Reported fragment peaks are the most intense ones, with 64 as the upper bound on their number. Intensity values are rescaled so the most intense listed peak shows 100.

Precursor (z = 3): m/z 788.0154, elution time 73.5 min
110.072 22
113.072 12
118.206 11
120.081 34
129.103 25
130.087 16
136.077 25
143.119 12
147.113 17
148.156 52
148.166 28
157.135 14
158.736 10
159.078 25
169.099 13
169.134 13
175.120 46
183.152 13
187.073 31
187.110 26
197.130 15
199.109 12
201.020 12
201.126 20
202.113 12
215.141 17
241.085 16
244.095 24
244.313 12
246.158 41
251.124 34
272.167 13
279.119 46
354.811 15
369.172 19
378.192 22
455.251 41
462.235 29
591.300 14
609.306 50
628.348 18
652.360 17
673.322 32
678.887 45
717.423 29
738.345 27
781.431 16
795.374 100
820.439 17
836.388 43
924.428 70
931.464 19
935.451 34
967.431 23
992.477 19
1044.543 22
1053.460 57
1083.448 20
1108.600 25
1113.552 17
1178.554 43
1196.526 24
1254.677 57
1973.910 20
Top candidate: AFVHW(diox)YVGEGMEEGEFSEAR (0.90)
Modifications: dioxidation on W5
Formula: C105H144N26O35S
Intensity explained: 44%
Cleavages seen: 14 of 19
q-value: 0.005
Measured neutral mass: 2361.024 Da
Peaks accounted for: y7 at 795.374; y8 at 924.428; y9 at 1053.460; y5 at 609.306; y1 at 175.120; b10 at 1178.554; b6 at 836.388; y2 at 246.158; b4 at 455.251; b7 at 935.451; imm F at 120.081; b5 at 673.322; y4 at 462.235; y6 at 738.345; imm Y at 136.077; int. GEG at 244.095; imm H at 110.072; b8 at 992.477; y5-H2O at 591.300

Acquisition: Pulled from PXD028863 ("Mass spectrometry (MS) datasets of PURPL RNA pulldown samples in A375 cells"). Species of origin: Homo sapiens. Protein digestion was performed with trypsin. MS instrument: Orbitrap Fusion | fragmentation: HCD.